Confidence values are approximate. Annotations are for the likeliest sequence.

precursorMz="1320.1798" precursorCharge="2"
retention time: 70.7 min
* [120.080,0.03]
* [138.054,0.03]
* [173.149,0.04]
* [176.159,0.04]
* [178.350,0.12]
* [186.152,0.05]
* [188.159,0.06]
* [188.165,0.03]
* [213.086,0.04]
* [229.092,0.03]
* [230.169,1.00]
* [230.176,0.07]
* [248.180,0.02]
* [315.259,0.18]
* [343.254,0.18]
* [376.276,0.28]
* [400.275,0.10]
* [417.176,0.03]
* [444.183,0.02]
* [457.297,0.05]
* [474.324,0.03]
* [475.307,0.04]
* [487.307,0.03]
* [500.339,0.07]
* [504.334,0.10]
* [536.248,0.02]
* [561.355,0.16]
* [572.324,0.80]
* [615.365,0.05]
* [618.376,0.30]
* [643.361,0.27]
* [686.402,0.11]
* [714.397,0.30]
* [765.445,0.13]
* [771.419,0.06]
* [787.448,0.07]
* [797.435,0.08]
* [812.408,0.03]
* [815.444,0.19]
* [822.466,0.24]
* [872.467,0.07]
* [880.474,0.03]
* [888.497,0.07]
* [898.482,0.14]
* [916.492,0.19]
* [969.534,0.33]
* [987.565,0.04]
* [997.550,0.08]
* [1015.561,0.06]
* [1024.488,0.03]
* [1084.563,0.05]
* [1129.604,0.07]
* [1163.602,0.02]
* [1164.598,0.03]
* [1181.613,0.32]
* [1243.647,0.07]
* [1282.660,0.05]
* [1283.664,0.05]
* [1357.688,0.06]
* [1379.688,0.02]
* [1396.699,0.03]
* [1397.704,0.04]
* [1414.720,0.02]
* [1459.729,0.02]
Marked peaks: 120.08 is imm(F), 213.09 is internal PD, 229.09 is internal NN, 230.17 is intact tag, 315.26 is a1+, 343.25 is b1+, 376.28 is y1+, 400.28 is b2+, 417.18 is internal PDFG, 444.18 is internal NNNT, 457.30 is b3+, 487.31 is y2-NH3+, 504.33 is y2+, 561.36 is y3+, 572.32 is b4+, 615.37 is a5+, 618.38 is y4+, 643.36 is b5+, 686.40 is a6+, 714.40 is b6+, 765.45 is y5+, 787.45 is a7+, 797.44 is b7-H2O+, 815.44 is b7+, 822.47 is y6+, 888.50 is a8+, 898.48 is b8-H2O+, 916.49 is b8+, 969.53 is y7+, 987.57 is a9+, 997.55 is b9-H2O+, 1015.56 is b9+, 1084.56 is y8+, 1129.60 is b10+, 1163.60 is y9-H2O+, 1164.60 is y9-H2O+ isotope, 1181.61 is y9+, 1243.65 is b11+, 1282.66 is y10+, 1283.66 is y10+ isotope, 1357.69 is b12+, 1379.69 is y11-NH3+, 1396.70 is y11+, 1397.70 is y11+ isotope
Possible identities:
#1 (+229.16)-IGGDAATTVNNNTPDFGFGGQK(+229.16) 0.99
Modifications: a TMT 6/10/11-plex tag on the N-terminus and a TMT 6/10/11-plex tag on K22; Chemical formula: C109[13C]8H181N29[15N]2O38; Monoisotopic mass: 2638.3393 Da; Precursor mass error: +2.2 ppm; Intensity explained: 88%; Bonds covered: 21 of 21; From protein: Far upstream element-binding protein 2 (Khsrp, Q3U0V1); Organism: Mus musculus; Measured neutral mass: 2638.345 Da; Residues the ladder does not order: none

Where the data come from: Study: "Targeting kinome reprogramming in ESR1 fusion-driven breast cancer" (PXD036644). Species listed for the study: Homo sapiens and Mus musculus. Sample conditions: material: patient-derived xenograft tumor; clinical group: ER-positive breast cancer; fraction: 05. Proteolysis: trypsin. Which instrument and fragmentation? LTQ Orbitrap and HCD.